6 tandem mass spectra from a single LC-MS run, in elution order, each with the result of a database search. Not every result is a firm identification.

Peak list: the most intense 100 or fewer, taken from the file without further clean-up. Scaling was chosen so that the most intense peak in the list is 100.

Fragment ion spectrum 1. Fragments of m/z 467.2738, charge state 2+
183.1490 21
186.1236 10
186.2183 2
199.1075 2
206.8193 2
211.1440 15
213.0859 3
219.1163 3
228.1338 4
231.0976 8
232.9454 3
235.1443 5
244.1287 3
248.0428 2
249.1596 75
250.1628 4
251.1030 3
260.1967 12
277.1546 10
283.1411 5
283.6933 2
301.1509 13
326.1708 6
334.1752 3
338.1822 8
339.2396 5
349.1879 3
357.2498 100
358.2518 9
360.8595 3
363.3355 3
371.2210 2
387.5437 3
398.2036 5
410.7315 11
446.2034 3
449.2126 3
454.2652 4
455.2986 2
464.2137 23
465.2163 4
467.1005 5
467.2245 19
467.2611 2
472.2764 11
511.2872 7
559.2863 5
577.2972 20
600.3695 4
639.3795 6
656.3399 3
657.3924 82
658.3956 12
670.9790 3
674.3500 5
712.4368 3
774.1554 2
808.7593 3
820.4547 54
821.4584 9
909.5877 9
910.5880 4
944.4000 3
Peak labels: [(183.1490, "int PL-CO"), (186.1236, "int GK"), (211.1440, "int PL"), (213.0859, "int DP"), (244.1287, "int KD"), (249.1596, "a2"), (250.1628, "a2+i"), (260.1967, "y2"), (277.1546, "b2"), (301.1509, "int GKD"), (326.1708, "int DPL"), (334.1752, "b3"), (339.2396, "y3-H2O"), (349.1879, "int YGK"), (357.2498, "y3"), (358.2518, "y3+i"), (398.2036, "int GKDP"), (410.7315, "y7²⁺"), (454.2652, "y4-H2O"), (464.2137, "int YGKD"), (465.2163, "int YGKD+i"), (472.2764, "y4"), (559.2863, "b5-H2O"), (577.2972, "b5"), (600.3695, "y5"), (639.3795, "y6-H2O"), (656.3399, "b6-H2O"), (657.3924, "y6"), (658.3956, "y6+i"), (674.3500, "b6"), (820.4547, "y7"), (821.4584, "y7+i")]
Sequence: LYGKDPLK (99%)

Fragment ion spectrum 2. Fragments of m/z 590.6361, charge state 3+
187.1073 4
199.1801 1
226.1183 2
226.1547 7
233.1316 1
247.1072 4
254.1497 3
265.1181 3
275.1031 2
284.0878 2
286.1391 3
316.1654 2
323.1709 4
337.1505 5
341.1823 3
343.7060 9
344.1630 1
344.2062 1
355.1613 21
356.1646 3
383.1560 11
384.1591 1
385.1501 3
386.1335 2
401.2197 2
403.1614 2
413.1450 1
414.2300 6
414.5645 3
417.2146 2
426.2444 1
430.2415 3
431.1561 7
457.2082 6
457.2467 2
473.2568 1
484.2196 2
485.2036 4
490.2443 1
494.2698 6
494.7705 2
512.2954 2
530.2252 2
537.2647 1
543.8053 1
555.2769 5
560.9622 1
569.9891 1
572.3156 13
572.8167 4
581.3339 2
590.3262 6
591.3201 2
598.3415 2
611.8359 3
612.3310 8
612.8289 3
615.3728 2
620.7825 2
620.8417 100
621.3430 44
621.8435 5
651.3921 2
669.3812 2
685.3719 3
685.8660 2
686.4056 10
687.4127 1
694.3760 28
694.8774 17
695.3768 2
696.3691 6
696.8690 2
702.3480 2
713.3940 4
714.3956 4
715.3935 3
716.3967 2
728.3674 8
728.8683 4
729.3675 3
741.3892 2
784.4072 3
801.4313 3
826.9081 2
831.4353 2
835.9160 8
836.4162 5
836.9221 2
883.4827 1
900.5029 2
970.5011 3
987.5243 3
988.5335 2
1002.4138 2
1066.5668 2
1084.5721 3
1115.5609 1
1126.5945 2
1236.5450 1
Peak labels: [(187.1073, "int VS"), (226.1183, "a3"), (254.1497, "int PGV"), (284.0878, "int D(-h2o)GE"), (286.1391, "int VDA"), (341.1823, "int PGVS"), (343.7060, "y7²⁺"), (344.2062, "y7²⁺+i"), (355.1613, "a4"), (356.1646, "a4+i"), (383.1560, "b4"), (384.1591, "b4+i"), (401.2197, "y8²⁺"), (431.1561, "int D(-h2o)GEF"), (494.2698, "y10²⁺"), (494.7705, "y10²⁺+i"), (530.2252, "b5"), (543.8053, "y11²⁺"), (555.2769, "int PGVSVD"), (572.3156, "y12²⁺"), (572.8167, "y12²⁺+i"), (598.3415, "y6-NH3"), (611.8359, "y13-H2O²⁺"), (612.3310, "y13-NH3²⁺"), (612.8289, "y13-NH3²⁺+i"), (615.3728, "y6"), (620.8417, "y13²⁺"), (621.3430, "y13²⁺+i"), (621.8435, "y13²⁺+2i"), (669.3812, "y7-NH3"), (685.3719, "y14-H2O²⁺"), (686.4056, "y7"), (687.4127, "y7+i"), (694.3760, "y14²⁺"), (694.8774, "y14²⁺+i"), (695.3768, "y14²⁺+2i"), (784.4072, "y8-NH3"), (801.4313, "y8"), (826.9081, "y17-H2O²⁺"), (835.9160, "y17²⁺"), (836.4162, "y17²⁺+i"), (836.9221, "y17²⁺+2i"), (883.4827, "y9-NH3"), (900.5029, "y9"), (970.5011, "y10-NH3"), (987.5243, "y10"), (988.5335, "y10+i"), (1126.5945, "y12-NH3")]
Sequence: VD(-h2o)GEFPGVSVDAGGGLRR (60%); else VDGE(-h2o)FPGVSVDAGGGLRR (30%)
The doubt is over which residue is modified.

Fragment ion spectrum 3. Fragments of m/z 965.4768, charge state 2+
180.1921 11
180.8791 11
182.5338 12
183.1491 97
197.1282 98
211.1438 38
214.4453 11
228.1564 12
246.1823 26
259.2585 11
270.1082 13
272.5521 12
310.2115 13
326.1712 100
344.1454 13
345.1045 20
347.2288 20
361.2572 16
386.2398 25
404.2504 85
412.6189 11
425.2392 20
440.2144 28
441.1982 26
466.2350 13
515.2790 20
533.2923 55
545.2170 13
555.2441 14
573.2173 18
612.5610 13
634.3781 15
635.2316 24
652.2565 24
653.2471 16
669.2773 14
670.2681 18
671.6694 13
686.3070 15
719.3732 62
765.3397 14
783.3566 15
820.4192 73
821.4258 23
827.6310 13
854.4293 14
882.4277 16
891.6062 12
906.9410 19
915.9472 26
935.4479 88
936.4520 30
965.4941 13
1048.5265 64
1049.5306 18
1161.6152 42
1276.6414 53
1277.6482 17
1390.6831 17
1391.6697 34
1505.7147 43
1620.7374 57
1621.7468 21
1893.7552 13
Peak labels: [(183.1491, "int PL-CO"), (197.1282, "b2"), (211.1438, "int PL"), (246.1823, "y2"), (310.2115, "b3"), (326.1712, "int PLD"), (344.1454, "int N(deam)DL"), (345.1045, "int DNN(deam)"), (347.2288, "y3"), (386.2398, "y4-H2O"), (404.2504, "y4"), (425.2392, "b4"), (440.2144, "int PLDN"), (515.2790, "y5-H2O"), (533.2923, "y5"), (555.2441, "int PLDNN(deam)"), (670.2681, "int PLDNN(deam)D"), (719.3732, "y6"), (820.4192, "y7"), (821.4258, "y7+i"), (854.4293, "a8"), (882.4277, "b8"), (906.9410, "y16-H2O²⁺"), (915.9472, "y16²⁺"), (935.4479, "y8"), (936.4520, "y8+i"), (1048.5265, "y9"), (1049.5306, "y9+i"), (1161.6152, "y10"), (1276.6414, "y11"), (1277.6482, "y11+i"), (1391.6697, "y12"), (1505.7147, "y13"), (1620.7374, "y14"), (1621.7468, "y14+i")]
Sequence: VPLDNN(deam)DLIDTWEGTVK (60%); else VPLDN(deam)NDLIDTWEGTVK (40%)
The doubt is over which residue is modified.

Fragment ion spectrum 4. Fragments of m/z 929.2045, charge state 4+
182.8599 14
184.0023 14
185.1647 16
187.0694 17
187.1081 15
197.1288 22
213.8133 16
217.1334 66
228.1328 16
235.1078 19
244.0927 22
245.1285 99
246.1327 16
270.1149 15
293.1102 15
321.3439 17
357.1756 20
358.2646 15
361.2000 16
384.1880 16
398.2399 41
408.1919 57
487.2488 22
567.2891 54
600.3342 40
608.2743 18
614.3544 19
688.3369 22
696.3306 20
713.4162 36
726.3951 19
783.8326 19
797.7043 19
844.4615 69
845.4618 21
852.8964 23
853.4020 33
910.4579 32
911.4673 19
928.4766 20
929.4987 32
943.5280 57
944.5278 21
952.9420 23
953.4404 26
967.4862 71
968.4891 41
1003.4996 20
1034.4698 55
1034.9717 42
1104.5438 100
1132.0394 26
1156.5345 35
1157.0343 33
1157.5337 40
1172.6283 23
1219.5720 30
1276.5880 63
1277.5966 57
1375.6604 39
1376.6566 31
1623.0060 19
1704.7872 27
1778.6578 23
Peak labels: [(187.1081, "b2"), (217.1334, "int PF-CO"), (228.1328, "int QV"), (235.1078, "int YA"), (244.0927, "int DQ"), (245.1285, "int PF"), (246.1327, "int PF+i"), (357.1756, "int LDQ"), (408.1919, "int PFY"), (487.2488, "b5"), (567.2891, "y5"), (600.3342, "b6"), (608.2743, "int PFYAE"), (688.3369, "y13²⁺"), (696.3306, "y6"), (713.4162, "b7"), (844.4615, "b8"), (845.4618, "b8+i"), (852.8964, "y17²⁺"), (853.4020, "y17²⁺+i"), (910.4579, "y8"), (911.4673, "y8+i"), (943.5280, "b9"), (944.5278, "b9+i"), (952.9420, "y19²⁺"), (953.4404, "y19²⁺+i"), (967.4862, "y9"), (968.4891, "y9+i"), (1034.4698, "y20²⁺"), (1034.9717, "y20²⁺+i"), (1104.5438, "y10"), (1156.5345, "y22²⁺"), (1157.0343, "y22²⁺+i"), (1157.5337, "y22²⁺+2i"), (1219.5720, "y11"), (1276.5880, "y12"), (1277.5966, "y12+i"), (1375.6604, "y13"), (1376.6566, "y13+i"), (1704.7872, "y17")]
Sequence: VSGDKLLMVLDQTPFYAESGGQVGDHGTLETAGYR via the M+2 peak (95%)

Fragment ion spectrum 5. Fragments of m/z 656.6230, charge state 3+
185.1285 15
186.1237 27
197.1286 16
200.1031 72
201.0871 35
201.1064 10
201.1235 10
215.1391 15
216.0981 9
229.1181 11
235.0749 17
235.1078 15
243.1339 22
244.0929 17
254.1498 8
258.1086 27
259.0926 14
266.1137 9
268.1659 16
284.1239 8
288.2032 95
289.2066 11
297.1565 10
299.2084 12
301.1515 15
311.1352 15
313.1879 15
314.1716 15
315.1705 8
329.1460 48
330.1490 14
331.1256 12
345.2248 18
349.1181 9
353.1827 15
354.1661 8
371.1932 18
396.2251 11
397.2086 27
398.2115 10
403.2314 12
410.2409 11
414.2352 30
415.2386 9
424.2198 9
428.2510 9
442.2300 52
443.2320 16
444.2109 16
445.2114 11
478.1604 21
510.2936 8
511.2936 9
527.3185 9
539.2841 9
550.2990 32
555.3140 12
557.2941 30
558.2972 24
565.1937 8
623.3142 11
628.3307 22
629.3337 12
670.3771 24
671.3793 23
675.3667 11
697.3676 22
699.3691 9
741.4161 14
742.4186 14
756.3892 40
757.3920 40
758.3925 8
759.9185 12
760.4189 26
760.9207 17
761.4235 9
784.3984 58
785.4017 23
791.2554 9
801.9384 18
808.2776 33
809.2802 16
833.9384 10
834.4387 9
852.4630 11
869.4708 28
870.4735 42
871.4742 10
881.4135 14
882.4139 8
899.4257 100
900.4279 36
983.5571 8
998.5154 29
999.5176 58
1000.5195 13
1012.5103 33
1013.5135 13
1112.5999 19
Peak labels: [(235.0749, "b2"), (288.2032, "y2"), (289.2066, "y2+i"), (331.1256, "int NES"), (349.1181, "b3"), (403.2314, "y3"), (478.1604, "b4"), (550.2990, "y4"), (565.1937, "b5"), (697.3676, "y5"), (784.3984, "y6"), (785.4017, "y6+i"), (791.2554, "b7-NH3"), (808.2776, "b7"), (809.2802, "b7+i"), (881.4135, "y7-H2O"), (882.4139, "y7-H2O+i"), (899.4257, "y7"), (900.4279, "y7+i"), (1012.5103, "y8"), (1013.5135, "y8+i")]
Sequence: SM(ox)NESQDFLDSFFDLR via the M+1 peak (99%)

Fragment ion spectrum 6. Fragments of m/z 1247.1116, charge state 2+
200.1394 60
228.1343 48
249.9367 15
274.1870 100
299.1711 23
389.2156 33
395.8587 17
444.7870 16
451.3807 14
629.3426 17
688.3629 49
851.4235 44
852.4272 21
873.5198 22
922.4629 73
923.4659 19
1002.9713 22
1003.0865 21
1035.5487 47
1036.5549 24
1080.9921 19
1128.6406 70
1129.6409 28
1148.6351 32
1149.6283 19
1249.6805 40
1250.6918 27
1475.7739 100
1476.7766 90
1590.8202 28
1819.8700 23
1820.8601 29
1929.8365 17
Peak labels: [(200.1394, "a2"), (228.1343, "b2"), (274.1870, "y2"), (299.1711, "b3"), (389.2156, "y3"), (688.3629, "y6"), (851.4235, "y7"), (852.4272, "y7+i"), (922.4629, "y8"), (923.4659, "y8+i"), (1035.5487, "y9"), (1036.5549, "y9+i"), (1148.6351, "y10"), (1149.6283, "y10+i"), (1249.6805, "y11"), (1250.6918, "y11+i"), (1475.7739, "y13"), (1476.7766, "y13+i"), (1819.8700, "y16"), (1820.8601, "y16+i")]
Sequence: NIASTWDDNPETLLAYALDDVR via the M+1 peak (80%); else NIASTWDDN(deam)PETLLAYALDDVR (10%)
The extra dalton could be deamidation or an isotope peak.

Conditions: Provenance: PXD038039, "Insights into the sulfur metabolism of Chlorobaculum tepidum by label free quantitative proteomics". Source organism: Chlorobaculum tepidum TLS. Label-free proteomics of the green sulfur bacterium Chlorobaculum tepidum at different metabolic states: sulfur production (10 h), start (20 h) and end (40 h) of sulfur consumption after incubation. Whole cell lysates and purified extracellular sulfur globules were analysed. The sample: material: whole cell lysate; time: 40 hours post incubation. Enzymatic digestion was performed using trypsin. Ions fragmented via HCD.